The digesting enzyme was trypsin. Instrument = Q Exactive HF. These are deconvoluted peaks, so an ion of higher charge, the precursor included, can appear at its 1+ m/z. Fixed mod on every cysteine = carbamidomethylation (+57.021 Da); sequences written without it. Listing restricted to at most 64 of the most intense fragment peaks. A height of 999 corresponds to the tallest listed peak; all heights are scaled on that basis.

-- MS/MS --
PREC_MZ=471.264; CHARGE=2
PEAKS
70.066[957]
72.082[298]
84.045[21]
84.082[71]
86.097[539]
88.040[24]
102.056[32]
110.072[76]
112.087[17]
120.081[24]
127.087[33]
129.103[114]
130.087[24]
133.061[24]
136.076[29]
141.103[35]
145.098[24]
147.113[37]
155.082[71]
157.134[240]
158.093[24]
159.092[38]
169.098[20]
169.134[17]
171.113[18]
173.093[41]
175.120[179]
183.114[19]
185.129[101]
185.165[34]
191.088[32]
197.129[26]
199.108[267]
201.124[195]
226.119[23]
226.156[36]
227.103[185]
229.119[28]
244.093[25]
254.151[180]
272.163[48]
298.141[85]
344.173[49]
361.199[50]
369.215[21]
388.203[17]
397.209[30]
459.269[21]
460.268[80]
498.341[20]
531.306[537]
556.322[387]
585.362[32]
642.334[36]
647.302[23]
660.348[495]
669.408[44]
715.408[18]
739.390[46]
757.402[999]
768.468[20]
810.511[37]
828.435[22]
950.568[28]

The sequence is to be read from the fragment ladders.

Charge 2+ and m/z 471.264 put the neutral mass of the precursor at 940.513 Da.

Take water plus a proton (19.018) as the start and read the y series from the C-terminus:
y1 175.120: +156.102 = R
y2 361.199: +186.079 = W
y3 460.268: +99.069 = V
y4 531.306: +71.038 = A
y5 660.348: +129.042 = E
y6 757.402: +97.054 = P
y7 828.435: +71.033 = A
MH+ - last y ion: 113.09 = L/I

LAPEAVWR matches; calculated mass 940.513 Da. The ladders do not distinguish L from I.

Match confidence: 99%
Labelled peaks:
  757.402 y_6
  70.066 imm P
  86.097 imm L/I
  531.306 y_4
  660.348 y_5
  72.082 imm V
  199.108 internal PE-CO
  157.134 a_2
  227.103 internal PE
  175.120 y_1
  185.129 b_2
  298.141 internal APE
  460.268 y_3
  361.199 y_2
  344.173 y_2-NH3
  739.390 y_6-H2O
  159.092 imm W
  642.334 y_5-H2O
  141.103 internal AP-CO
  102.056 imm E
  397.209 internal PEAV
  158.093 y_1-NH3
  828.435 y_7
  84.045 imm E-H2O
  169.098 internal AP
  171.113 internal AV
  112.087 imm R-NH3